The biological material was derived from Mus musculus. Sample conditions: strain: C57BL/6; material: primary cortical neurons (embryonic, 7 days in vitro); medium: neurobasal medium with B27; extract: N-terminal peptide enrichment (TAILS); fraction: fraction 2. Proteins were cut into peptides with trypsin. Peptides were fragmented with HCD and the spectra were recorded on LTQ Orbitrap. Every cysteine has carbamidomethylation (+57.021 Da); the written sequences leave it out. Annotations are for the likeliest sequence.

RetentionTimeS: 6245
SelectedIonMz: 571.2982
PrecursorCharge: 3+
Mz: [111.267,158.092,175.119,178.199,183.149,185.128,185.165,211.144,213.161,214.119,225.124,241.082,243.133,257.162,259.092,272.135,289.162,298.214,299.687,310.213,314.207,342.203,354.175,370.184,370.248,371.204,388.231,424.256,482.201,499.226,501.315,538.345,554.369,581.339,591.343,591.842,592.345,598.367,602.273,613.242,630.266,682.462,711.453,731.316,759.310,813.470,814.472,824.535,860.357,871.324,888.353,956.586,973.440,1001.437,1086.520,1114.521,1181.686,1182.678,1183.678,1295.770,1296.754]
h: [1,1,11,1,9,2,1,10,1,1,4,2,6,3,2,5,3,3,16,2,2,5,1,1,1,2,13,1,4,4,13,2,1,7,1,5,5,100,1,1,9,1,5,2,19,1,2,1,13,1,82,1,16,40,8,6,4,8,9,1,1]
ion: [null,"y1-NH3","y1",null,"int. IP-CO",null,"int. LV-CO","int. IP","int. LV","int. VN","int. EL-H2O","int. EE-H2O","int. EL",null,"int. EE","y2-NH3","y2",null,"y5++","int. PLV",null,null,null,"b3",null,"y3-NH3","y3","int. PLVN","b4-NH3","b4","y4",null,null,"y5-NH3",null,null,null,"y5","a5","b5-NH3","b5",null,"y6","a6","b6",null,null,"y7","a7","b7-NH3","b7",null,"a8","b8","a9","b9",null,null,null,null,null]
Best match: (ac)-GNREMEELIPLVNR, 0.99
Chemical formula: C72H122N22O24S
Bond coverage: 11 of 13
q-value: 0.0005
From protein: Dynamin-3 (Dnm3, Q8BZ98)
Location: 2-15
Observed mass: 1710.873 Da
Residues whose order the peaks leave open: G1-R3